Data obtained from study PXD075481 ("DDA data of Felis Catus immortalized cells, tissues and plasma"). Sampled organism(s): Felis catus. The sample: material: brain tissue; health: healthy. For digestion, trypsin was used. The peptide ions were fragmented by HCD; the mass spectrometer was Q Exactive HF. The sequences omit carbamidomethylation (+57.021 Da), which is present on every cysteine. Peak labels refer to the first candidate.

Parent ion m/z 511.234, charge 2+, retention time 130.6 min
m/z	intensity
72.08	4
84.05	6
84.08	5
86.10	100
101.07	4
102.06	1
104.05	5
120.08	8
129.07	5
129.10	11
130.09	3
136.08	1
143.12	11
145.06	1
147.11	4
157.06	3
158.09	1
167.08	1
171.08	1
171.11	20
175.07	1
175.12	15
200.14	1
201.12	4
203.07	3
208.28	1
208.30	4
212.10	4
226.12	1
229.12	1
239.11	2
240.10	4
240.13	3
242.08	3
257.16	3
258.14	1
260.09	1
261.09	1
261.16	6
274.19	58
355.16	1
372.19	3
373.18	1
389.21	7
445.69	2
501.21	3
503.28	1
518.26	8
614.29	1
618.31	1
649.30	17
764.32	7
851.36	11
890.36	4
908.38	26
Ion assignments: 86.10 immonium L/I, 274.19 y2, 908.38 y8, 171.11 b2, 649.30 y5, 175.12 y1, 851.36 y7, 143.12 a2, 518.26 y4, 389.21 y3, 764.32 y6, 84.05 immonium E-18, 104.05 immonium M, 72.08 immonium V, 890.36 y8-18, 242.08 GSD-18 internal, 372.19 y3-17, 257.16 y2-17, 240.13 b3-18, 203.07 SD internal, 445.69 y8-18^2+, 158.09 y1-17, 102.06 immonium E, 258.14 b3, 355.16 b4-18, 175.07 SD-28 internal, 373.18 b4, 261.09 ME internal, 145.06 GS internal, 260.09 GSD internal
Peptide call: LGSDMEDVR
ID confidence: confident
Mods: none
Molecular formula: C40H68N12O17S
Share of listed intensity explained: 80%
From protein: Apolipoprotein E (NOP53, A0ABI7Y5R7)
Organism: Felis catus
Order not shown by the fragments: none